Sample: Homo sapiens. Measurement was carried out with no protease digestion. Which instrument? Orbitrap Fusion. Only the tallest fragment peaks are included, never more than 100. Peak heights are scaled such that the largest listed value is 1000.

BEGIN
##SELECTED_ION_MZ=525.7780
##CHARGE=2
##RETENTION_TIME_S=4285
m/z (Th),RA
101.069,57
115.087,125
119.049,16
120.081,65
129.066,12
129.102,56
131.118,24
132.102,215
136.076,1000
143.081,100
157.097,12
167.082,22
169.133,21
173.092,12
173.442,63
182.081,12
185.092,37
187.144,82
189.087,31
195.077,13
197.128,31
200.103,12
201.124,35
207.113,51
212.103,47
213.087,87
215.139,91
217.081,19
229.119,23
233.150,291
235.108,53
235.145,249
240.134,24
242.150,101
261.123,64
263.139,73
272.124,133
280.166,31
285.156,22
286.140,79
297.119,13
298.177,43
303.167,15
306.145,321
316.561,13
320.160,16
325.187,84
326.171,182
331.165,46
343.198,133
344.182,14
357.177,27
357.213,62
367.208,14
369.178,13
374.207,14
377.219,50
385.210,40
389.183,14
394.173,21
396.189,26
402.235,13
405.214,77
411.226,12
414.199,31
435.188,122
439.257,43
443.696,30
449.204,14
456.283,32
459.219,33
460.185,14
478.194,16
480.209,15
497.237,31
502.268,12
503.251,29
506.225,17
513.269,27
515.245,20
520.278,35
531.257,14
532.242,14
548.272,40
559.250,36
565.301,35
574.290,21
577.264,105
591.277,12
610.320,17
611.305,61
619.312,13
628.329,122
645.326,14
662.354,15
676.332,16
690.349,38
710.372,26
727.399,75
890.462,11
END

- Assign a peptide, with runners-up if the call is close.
  AAYVGDLQTL (confidence 99%)

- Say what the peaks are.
  115.087 a2 | 129.102 int VG-28 | 132.102 y1 | 136.076 immonium Y | 143.081 b2 | 157.097 int VG | 201.124 int DL-28 | 207.113 int AY-28 | 215.139 y2-18 | 229.119 int DL | 233.150 y2 | 235.108 int AY | 235.145 int YV-28 | 242.150 int LQ | 263.139 int YV | 272.124 int VGD | 286.140 int GDL | 306.145 b3 | 320.160 int YVG | 343.198 y3-18 | 344.182 y3-17 | 357.177 int DLQ | 377.219 a4 | 385.210 int VGDL | 405.214 b4 | 414.199 int GDLQ | 435.188 int YVGD | 456.283 y4-18 | 559.250 b6-18 | 577.264 b6 | 628.329 y6-18 | 662.354 a7 | 690.349 b7 | 727.399 y7-18 | 890.462 y8-18

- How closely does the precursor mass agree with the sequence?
  The calculated value is m/z 525.7769, and the resulting error is +2.0 ppm.

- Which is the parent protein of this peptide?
  Ankyrin repeat and SOCS box protein 1 (ASB1, Q9Y576), residues 44 to 53.